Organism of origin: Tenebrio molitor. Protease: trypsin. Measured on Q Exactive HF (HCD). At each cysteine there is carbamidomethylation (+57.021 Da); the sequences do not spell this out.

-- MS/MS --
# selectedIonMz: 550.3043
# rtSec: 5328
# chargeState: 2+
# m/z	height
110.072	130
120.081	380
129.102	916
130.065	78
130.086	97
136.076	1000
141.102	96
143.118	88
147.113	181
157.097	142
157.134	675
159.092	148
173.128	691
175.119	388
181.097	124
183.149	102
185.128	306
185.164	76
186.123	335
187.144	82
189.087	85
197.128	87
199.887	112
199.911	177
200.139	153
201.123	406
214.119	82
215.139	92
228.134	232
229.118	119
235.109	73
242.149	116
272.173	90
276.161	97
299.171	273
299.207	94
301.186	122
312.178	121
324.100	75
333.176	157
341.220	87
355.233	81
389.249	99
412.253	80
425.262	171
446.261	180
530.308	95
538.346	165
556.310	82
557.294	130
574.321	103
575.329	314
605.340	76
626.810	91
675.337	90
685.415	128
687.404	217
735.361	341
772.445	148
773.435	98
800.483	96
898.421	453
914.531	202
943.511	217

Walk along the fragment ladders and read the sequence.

From precursor m/z 550.3043 and charge 2+, the neutral mass comes to 1098.594 Da.

From a start of water plus a proton (19.018), the y ions read from the C-terminal end:
y1 175.119: +156.101 = R
y2 312.178: +137.059 = H
y3 425.262: +113.084 = L/I
y4 538.346: +113.084 = L/I
y5 685.415: +147.069 = F
y6 772.445: +87.030 = S
y8 943.511: +171.066 = maybe G + N; order not shown
From the end of the y ladder to the whole peptide (MH+): 156.09 = maybe R, or G + V; order not shown

b series, reading in from the N-terminus, initial value a proton (1.007):
b? 157.097: +156.090 = maybe R, or G + V; order not shown
b? 214.119: +57.022 = G

Across the two ladders, b 214.119 to the complement of y 772.445: 114.04 = N

The steps fix <gap 156.090>GNSFLLHR, where a mass stands for residues that they leave open. Mass does not tell L from I, so L stands for either.

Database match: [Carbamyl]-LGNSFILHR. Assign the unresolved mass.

The gap of 156.090 is [Carbamyl]-L, calculated 156.090.
Whole peptide: calculated 1098.593 Da, measured 1098.594.

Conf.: 85%
Peak assignments: {"175.119": "y(1)", "312.178": "y(2)", "425.262": "y(3)", "538.346": "y(4)", "685.415": "y(5)", "772.445": "y(6)", "943.511": "y(8)", "157.097": "b(1)", "214.119": "b(2)", "129.102": "a(1)", "186.123": "a(2)", "110.072": "imm H", "120.081": "imm F"}